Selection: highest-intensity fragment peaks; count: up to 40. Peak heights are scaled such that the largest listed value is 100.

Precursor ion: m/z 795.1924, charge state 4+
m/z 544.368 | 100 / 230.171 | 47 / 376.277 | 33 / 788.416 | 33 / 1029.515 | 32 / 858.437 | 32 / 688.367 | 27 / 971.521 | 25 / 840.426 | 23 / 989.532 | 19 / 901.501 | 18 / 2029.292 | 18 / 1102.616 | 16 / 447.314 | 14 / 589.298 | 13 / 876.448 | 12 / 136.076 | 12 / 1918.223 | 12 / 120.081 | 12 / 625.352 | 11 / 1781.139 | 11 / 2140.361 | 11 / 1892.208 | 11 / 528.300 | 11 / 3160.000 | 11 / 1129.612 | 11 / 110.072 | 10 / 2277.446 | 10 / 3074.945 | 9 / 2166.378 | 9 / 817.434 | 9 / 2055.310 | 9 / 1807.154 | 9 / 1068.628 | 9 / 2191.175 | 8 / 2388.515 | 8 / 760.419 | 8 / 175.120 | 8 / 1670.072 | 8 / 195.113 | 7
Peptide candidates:
  [TMT6plex]-AGC[Carbamidomethyl]AVTSLLASELTK[TMT6plex]DDAMAAVPAK[TMT6plex] - 90%
Modified residues: a TMT 6/10/11-plex tag on the N-terminus, carbamidomethylation on C3, a TMT 6/10/11-plex tag on K15 and a TMT 6/10/11-plex tag on K25
Elemental formula: C129[13C]12H240N31[15N]3O43S2
Calculated mass: 3176.7394 Da
Mass error: +0.4 ppm
Intensity explained: 50%
Bonds covered: 9 of 24
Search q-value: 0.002
Protein match: Protein diaphanous homolog 1 (DIAPH1, O60610)
Neutral mass: 3176.740 Da
Order taken from the database: A1-A4, T6-S7, A10-D17, A18-V22
Identified fragments: 230.17 whole tag; 376.28 y(1); 447.31 y(2); 544.37 y(3); 589.30 b(4); 688.37 b(5); 858.44 b(7)-H2O; 876.45 b(7); 971.52 b(8)-H2O; 989.53 b(8); 1102.62 b(9); 2191.18 b(17)

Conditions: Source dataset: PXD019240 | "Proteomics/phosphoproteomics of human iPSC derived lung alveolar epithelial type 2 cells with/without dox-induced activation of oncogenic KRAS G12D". Taxonomy: Homo sapiens. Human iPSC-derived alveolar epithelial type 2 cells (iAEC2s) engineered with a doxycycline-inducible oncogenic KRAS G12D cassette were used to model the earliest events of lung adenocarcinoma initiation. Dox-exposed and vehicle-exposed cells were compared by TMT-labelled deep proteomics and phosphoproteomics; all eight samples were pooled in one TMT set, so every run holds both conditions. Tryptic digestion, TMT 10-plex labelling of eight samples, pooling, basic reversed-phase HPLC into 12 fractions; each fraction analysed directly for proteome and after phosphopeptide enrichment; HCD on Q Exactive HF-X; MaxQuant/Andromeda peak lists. Protein digestion was performed with trypsin. Instrument of acquisition: Q Exactive HF-X. The software merged each recognised isotope cluster into one peak at charge 1.